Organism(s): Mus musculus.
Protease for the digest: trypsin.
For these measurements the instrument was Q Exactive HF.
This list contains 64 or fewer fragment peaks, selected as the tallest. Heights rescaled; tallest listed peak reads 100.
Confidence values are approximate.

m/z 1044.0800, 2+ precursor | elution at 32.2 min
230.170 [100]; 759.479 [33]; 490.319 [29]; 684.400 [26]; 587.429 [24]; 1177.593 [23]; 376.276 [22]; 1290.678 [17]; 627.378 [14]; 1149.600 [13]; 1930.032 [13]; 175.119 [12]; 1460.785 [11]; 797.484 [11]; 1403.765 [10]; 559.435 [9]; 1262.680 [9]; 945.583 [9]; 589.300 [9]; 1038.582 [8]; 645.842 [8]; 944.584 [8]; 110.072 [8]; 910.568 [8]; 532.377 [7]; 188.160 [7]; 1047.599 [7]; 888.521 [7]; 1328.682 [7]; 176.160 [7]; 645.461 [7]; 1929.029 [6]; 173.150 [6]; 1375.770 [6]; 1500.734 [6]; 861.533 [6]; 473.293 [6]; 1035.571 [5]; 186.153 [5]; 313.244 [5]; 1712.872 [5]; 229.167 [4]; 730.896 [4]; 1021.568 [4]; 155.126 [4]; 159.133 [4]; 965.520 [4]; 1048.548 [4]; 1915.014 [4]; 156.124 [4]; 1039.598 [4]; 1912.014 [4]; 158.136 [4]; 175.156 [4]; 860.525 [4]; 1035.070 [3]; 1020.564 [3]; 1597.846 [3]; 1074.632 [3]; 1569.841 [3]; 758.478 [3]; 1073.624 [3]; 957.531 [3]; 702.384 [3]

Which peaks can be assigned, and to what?
376.276 = y1, 490.319 = y2, 627.378 = y3, 684.400 = y4, 797.484 = y5, 910.568 = y6, 1328.682 = y9, 1500.734 = y11, 587.429 = b1, 759.479 = b3, 888.521 = b4, 1048.548 = b5, 1177.593 = b6, 589.300 = b6(2+), 1290.678 = b7, 645.842 = b7(2+), 1403.765 = b8, 702.384 = b8(2+), 1460.785 = b9, 730.896 = b9(2+), 1597.846 = b10, 473.293 = y2-NH3, 559.435 = a1, 860.525 = a4, 1149.600 = a6, 1262.680 = a7, 1375.770 = a8, 1569.841 = a10, 1035.070 = precursor-H2O(2+), 1035.571 = precursor-NH3(2+), 110.072 = immonium H, 230.170 = cleaved tag

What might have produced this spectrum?
(+229.16)-K(+229.16)GDEC(+57.02)ELLGHNK(+229.16)
Conf.: 99%

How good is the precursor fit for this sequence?
Compared with the calculated m/z (1044.0798), the error amounts to +0.2 ppm.

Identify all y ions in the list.
y1, y2, y3, y4, y5, y6, y9 and y11.